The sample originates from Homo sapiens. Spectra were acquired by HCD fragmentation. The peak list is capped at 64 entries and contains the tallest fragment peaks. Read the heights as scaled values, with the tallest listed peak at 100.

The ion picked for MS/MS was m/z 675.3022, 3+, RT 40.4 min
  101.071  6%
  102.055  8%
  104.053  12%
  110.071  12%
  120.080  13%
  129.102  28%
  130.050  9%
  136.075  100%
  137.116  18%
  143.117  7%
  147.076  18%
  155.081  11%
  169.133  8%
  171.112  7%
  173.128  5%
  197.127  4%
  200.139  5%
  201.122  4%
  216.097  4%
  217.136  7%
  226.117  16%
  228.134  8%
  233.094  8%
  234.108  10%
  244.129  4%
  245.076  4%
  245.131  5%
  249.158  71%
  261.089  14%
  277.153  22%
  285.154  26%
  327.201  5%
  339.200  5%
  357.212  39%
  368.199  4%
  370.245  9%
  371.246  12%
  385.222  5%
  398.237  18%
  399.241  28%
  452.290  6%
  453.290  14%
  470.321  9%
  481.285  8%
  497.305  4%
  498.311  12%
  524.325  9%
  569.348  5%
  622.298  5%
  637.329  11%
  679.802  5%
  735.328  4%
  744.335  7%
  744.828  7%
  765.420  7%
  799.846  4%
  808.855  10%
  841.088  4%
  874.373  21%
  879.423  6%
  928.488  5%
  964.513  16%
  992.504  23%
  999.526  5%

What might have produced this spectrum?
YLMEEDEDAYKKQFSQ, 0.99

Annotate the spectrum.
  147.076 y1
  234.108 y2
  637.329 y5
  765.420 y6
  928.488 y7
  999.526 y8
  622.298 y10++
  744.335 y12++
  808.855 y13++
  874.373 y14++
  277.153 b2
  130.050 y1-NH3
  216.097 y2-H2O
  735.328 y12-H2O++
  799.846 y13-H2O++
  249.158 a2
  217.136 internal LM-CO
  233.094 internal ME-CO
  245.076 internal ED
  245.131 internal LM
  261.089 internal ME
  101.071 imm. Q
  102.055 imm. E
  104.053 imm. M
  120.080 imm. F
  136.075 imm. Y